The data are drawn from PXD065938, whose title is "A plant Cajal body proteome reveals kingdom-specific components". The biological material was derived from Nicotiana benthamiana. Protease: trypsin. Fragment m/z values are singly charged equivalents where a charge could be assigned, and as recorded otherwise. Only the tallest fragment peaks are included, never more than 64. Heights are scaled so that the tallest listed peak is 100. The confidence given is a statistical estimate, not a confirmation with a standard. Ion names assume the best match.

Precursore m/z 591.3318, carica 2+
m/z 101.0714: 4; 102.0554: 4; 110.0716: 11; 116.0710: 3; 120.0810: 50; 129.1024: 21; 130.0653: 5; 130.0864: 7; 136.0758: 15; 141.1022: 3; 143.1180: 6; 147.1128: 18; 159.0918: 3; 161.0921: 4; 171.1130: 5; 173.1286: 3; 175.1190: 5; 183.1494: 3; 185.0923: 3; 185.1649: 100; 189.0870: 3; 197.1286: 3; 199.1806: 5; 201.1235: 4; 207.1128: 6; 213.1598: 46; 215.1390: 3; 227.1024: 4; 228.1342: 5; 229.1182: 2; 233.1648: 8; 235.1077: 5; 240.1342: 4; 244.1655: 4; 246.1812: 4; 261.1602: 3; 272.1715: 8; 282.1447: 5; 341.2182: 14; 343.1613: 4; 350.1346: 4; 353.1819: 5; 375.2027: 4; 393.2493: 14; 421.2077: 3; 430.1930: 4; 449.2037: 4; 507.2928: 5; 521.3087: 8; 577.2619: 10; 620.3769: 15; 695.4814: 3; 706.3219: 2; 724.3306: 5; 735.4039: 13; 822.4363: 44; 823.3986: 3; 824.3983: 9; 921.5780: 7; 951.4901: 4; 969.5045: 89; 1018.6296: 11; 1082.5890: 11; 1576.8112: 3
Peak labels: 147.1128 y(1), 246.1812 y(2), 393.2493 y(3), 521.3087 y(4), 620.3769 y(5), 735.4039 y(6), 822.4363 y(7), 969.5045 y(8), 1082.5890 y(9), 213.1598 b(2), 129.1024 y(1)-H2O, 130.0864 y(1)-NH3, 951.4901 y(8)-H2O, 185.1649 a(2), 207.1128 internal-FS-CO, 228.1342 internal-VQ, 233.1648 internal-LF-CO, 235.1077 internal-FS, 261.1602 internal-LF, 343.1613 internal-DVQ, 350.1346 internal-FSD, 375.2027 internal-VQF, 430.1930 internal-SDVQ, 449.2037 internal-FSDV, 101.0714 imm. Q, 120.0810 imm. F
Possible peptides:
#1 VLFSDVQFVK [99%]
PTMs: none | Elemental formula: C57H88N12O15 | Matched intensity: 72% | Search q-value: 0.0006 | Termini: one end was not made by the enzyme | Order taken from the database: none